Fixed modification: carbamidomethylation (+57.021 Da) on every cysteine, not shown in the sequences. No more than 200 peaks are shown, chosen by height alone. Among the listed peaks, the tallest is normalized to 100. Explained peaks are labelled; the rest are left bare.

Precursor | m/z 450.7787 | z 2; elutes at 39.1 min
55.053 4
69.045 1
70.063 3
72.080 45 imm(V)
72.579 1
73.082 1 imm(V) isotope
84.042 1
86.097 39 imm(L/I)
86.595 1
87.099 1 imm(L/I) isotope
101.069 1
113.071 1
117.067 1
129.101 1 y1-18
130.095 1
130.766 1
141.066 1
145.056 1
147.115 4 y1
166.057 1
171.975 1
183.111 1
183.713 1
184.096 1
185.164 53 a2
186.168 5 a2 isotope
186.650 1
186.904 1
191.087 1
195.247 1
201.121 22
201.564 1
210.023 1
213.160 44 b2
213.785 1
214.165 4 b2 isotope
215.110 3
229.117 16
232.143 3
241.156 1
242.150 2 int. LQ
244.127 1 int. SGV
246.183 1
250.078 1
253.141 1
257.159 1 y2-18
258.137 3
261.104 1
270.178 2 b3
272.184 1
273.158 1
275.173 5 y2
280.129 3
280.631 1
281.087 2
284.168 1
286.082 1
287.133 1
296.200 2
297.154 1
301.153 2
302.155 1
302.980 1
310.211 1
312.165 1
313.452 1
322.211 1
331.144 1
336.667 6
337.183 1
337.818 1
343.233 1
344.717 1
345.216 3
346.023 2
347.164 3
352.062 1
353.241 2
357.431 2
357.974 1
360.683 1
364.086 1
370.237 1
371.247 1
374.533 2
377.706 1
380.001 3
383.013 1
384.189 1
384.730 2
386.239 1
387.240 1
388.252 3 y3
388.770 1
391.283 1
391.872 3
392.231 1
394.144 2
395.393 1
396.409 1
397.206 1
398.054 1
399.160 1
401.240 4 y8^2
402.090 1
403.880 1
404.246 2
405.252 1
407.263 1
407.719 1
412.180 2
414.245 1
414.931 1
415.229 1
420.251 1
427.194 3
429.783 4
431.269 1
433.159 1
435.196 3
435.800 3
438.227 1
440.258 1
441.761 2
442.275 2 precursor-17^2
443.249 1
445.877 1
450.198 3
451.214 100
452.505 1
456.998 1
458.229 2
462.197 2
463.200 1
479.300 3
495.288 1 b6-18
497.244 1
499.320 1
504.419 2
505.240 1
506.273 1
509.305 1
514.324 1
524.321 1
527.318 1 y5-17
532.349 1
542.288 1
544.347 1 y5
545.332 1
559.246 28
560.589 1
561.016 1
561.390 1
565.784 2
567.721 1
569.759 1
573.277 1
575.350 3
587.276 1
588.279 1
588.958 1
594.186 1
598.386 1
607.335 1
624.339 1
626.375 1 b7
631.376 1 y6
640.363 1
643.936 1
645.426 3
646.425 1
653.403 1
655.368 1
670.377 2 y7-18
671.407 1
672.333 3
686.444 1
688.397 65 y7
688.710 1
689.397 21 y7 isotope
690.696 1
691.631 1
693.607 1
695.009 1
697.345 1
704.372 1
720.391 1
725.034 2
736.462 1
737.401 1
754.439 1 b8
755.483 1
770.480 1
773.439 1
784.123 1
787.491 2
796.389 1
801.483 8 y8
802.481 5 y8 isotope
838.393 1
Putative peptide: VLGSGVLQK (secure)
Elemental formula: C40H73N11O12 | Explained intensity: 47% | Backbone bonds with an ion: 7 of 8 | Protein match: Large ribosomal subunit protein eL18 (rpl18A, I3R8A5) | Taxon: Haloferax mediterranei | Observed mass: 899.543 Da

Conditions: The sample was obtained from Haloferax mediterranei ATCC 33500. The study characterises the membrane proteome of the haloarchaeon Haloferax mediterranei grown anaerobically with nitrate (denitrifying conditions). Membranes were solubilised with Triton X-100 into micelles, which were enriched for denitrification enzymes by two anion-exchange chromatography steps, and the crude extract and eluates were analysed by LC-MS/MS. The sample: strain: R-4 (ATCC 33500); material: membrane fraction (detergent micelles); genotype: wild type; treatment: anaerobic with 50 mM nitrate (denitrifying); time: 6 days anaerobic incubation; medium: 20% salt water with 0.5% yeast extract; extract: Triton X-100 solubilised membrane proteins; method: reversed-phase peptide LC, positive ESI QTOF, Auto MS/MS. Digest: trypsin. The technique used to fragment the peptides was CID.